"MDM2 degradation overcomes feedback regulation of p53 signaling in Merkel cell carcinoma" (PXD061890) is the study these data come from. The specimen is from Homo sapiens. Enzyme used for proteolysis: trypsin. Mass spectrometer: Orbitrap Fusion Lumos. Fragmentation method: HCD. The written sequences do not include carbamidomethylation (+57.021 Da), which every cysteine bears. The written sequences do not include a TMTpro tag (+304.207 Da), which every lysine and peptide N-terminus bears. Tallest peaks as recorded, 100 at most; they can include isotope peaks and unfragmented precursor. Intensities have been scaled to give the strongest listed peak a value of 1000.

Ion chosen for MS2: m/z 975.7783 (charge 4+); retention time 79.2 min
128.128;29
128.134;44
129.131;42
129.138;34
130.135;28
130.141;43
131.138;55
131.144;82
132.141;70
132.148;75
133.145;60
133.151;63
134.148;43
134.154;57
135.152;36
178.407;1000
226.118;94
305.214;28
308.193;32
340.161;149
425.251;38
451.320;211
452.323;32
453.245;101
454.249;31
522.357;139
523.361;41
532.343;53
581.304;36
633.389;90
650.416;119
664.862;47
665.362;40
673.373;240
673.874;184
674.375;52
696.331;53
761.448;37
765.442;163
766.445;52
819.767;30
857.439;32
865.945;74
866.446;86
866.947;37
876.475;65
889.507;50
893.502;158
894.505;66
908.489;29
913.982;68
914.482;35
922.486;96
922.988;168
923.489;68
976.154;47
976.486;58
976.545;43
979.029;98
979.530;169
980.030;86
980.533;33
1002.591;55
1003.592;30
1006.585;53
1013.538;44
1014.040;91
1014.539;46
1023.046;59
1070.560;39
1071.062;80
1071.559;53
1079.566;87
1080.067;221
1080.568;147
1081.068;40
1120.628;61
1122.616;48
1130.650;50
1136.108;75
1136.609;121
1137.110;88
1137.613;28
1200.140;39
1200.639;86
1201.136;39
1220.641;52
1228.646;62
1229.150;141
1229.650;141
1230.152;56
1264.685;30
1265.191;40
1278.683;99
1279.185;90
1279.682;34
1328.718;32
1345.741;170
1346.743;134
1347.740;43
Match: NLTQQLQTTCHTLLSNIQGVPQNIQDQAK
Chance of being right: 99%
Mass error: +0.5 ppm; Matched intensity: 79%; Bonds covered: 21 of 28; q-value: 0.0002; Organism: Homo sapiens; Order not fixed by the main ion series: N1-L2, T8-T12, S15-N16, P21-Q22
Interpreted peaks:
451.320 y1+
522.357 y2+
650.416 y3+
765.442 y4+
893.502 y5+
1006.585 y6+
1120.628 y7+
1345.741 y9+
673.373 y9++
532.343 b2+
633.389 b3+
761.448 b4+
889.507 b5+
1002.591 b6+
1130.650 b7+
865.945 b12++
922.486 b13++
979.029 b14++
1079.566 b16++
1136.108 b17++
1200.140 b18++
1228.646 b19++
876.475 y5-NH3+
1328.718 y9-NH3+
664.862 y9-NH3++
857.439 b12-NH3++
913.982 b13-NH3++
1013.538 b15-H2O++
1014.040 b15-NH3++
1070.560 b16-H2O++
1071.062 b16-NH3++
226.118 int. PQ
340.161 int. PQN
453.245 int. PQNI
581.304 int. PQNIQ
696.331 int. PQNIQD
305.214 cleaved tag
128.128 reporter ion
128.134 reporter ion
129.131 reporter ion
129.138 reporter ion
130.135 reporter ion
130.141 reporter ion
131.138 reporter ion
131.144 reporter ion
132.141 reporter ion
132.148 reporter ion
133.145 reporter ion
133.151 reporter ion
134.148 reporter ion
134.154 reporter ion
135.152 reporter ion
452.323 y1+ isotope
454.249 int. PQNI isotope
523.361 y2+ isotope
665.362 y9-NH3++ isotope
673.874 y9++ isotope
674.375 y9++ 2nd isotope
766.445 y4+ isotope
866.446 b12++ isotope
866.947 b12++ 2nd isotope
894.505 y5+ isotope
914.482 b13-NH3++ isotope
922.988 b13++ isotope
923.489 b13++ 2nd isotope
979.530 b14++ isotope
980.030 b14++ 2nd isotope
980.533 b14++ 3rd isotope
1003.592 b6+ isotope
1014.539 b15-NH3++ isotope
1071.559 b16-NH3++ isotope
1080.067 b16++ isotope
1080.568 b16++ 2nd isotope
1081.068 b16++ 3rd isotope
1136.609 b17++ isotope
1137.110 b17++ 2nd isotope
1137.613 b17++ 3rd isotope
1200.639 b18++ isotope
1201.136 b18++ 2nd isotope
1229.150 b19++ isotope
1229.650 b19++ 2nd isotope
1230.152 b19++ 3rd isotope
1346.743 y9+ isotope
1347.740 y9+ 2nd isotope